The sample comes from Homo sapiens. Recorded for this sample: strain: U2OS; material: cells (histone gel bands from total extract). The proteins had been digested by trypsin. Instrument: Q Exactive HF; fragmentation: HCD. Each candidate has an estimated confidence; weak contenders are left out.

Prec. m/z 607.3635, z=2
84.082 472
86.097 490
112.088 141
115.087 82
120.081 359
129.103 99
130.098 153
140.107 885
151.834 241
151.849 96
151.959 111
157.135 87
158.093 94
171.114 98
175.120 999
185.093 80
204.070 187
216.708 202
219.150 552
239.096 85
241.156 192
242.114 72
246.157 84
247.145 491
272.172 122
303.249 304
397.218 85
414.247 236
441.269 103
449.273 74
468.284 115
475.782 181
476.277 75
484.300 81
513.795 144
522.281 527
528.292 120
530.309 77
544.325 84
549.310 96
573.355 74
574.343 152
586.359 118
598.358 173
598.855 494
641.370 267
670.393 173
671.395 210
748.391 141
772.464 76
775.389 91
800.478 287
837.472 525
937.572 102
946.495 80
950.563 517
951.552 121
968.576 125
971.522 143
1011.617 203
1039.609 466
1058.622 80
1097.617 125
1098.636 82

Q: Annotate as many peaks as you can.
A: y1 +R (175.12) | y2 +A (246.16) | y4 +PA (414.25) | y5 +N (528.29) | y6 +L (641.37) | y9^2+ +IGR (484.30) | b2 +VF (247.15) | b5 +IGR (573.36) | b7 +LN (800.48) | b8^2+ +P (449.27) | b9 +A (968.58) | b10 +A (1039.61) | y1-NH3 (158.09) | y4-NH3 (397.22) | y8-NH3 (837.47) | y10-NH3 (1097.62) | y10-NH3^2+ (549.31) | b9-H2O (950.56) | b9-NH3 (951.55) | b9-H2O^2+ (475.78) | b9-NH3^2+ (476.28) | a2 (219.15) | a10 (1011.62) | p-H2O^2+ (598.36) | p-NH3^2+ (598.86) | internal IG (171.11) | immonium L/I (86.10) | immonium R-NH3 (112.09) | immonium F (120.08)

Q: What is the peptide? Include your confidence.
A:
1) VFIGRLNPAAR (confidence 99%)

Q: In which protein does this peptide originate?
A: Serine/arginine-rich splicing factor 5 (SRSF5, Q13243), residues 6 to 16.

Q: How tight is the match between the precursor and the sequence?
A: Since the calculated m/z is 607.3618, the error works out to +2.7 ppm.

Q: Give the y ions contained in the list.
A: y1, y2, y4, y5, y6 and y9.